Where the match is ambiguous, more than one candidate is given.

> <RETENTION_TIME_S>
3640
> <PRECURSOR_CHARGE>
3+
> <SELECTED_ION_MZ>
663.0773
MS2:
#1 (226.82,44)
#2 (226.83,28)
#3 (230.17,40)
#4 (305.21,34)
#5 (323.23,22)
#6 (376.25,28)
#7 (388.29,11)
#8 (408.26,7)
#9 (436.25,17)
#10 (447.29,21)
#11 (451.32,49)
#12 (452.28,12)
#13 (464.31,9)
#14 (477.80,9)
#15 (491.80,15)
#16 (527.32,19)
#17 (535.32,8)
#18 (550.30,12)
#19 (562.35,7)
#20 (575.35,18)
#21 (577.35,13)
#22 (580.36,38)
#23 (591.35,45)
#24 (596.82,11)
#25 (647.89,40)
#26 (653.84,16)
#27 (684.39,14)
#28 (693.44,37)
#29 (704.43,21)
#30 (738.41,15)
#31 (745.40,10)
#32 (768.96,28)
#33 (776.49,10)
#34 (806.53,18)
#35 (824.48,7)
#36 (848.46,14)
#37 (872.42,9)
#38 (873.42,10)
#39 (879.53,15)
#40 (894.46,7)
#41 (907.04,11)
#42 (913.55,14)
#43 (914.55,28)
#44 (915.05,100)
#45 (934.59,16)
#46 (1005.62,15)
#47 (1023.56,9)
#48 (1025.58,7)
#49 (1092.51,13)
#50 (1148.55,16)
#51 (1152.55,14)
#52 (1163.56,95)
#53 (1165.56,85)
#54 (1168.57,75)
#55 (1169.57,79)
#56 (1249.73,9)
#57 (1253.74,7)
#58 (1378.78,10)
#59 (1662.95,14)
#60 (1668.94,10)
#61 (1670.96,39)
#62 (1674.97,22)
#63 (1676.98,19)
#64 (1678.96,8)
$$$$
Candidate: (tmtpro)-MNK(tmtpro)AQLIEK(tmtpro)
Reliability: secure
Molecular formula: C70[13C]21H158N16[15N]6O23S
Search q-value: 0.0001
Species: Bdellovibrio bacteriovorus
Matched peaks: tag ion 305.21 | a1 408.26 | b1 436.25 | y1 451.32 | b3 2+ 491.80 | b4 2+ 527.32 | b2 550.30 | y2-H2O 562.35 | y2 580.36 | b5 2+ 591.35 | b6 2+ 647.89 | y3 693.44 | b7 2+ 704.43 | b8 2+ 768.96 | y8 2+ 776.49 | y4 806.53 | y5 934.59 | y6 1005.62

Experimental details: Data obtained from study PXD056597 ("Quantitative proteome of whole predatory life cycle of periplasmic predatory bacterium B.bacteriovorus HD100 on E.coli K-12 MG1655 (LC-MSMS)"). Sample species: Bdellovibrio bacteriovorus HD100. Conditions of this sample: strain: HD100 and K-12 MG1655; material: cell pellet; genotype: wild type; medium: Ca/HEPES buffer. Proteins were cut into peptides with trypsin. Recorded on Orbitrap Fusion Lumos.